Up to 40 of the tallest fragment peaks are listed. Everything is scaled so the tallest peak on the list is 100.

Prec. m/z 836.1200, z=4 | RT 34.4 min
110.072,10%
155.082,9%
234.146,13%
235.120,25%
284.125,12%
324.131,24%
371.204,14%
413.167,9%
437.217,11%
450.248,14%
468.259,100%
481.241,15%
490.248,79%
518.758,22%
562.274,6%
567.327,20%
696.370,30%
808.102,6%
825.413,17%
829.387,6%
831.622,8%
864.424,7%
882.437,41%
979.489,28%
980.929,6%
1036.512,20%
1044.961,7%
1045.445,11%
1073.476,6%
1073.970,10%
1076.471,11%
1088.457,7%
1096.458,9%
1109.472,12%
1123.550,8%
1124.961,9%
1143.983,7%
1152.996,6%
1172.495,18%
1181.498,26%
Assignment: AHLTC(cam)EAGQGIPEGTC(cam)HAAQESGPGEEVPHSK (probable, 90%)
Modifications: carbamidomethylation on C5 and carbamidomethylation on C16
Precursor error: -9.8 ppm
Matched intensity: 74%
Cleavages seen: 10 of 31
Source protein: KN motif and ankyrin repeat domain-containing protein 4 (KANK4, Q5T7N3)
Species: Homo sapiens
Measured neutral mass: 3340.451 Da
Peak assignments:
* 110.072 = imm(H)
* 155.082 = int GP
* 234.146 = y2
* 235.120 = int PH
* 284.125 = int PEG
* 371.204 = y3
* 413.167 = int PGEE
* 450.248 = y4-H2O
* 468.259 = y4
* 481.241 = y9-H2O^2
* 490.248 = y9^2
* 518.758 = y10^2
* 562.274 = y11^2
* 567.327 = y5
* 696.370 = y6
* 825.413 = y7
* 831.622 = p-H2O^4
* 864.424 = y8-H2O
* 882.437 = y8
* 979.489 = y9
* 980.929 = y19-NH3^2
* 1036.512 = y10
* 1044.961 = y20-H2O^2
* 1123.550 = y11

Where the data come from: Sample source (organism): Homo sapiens. The peptide ions were fragmented by HCD.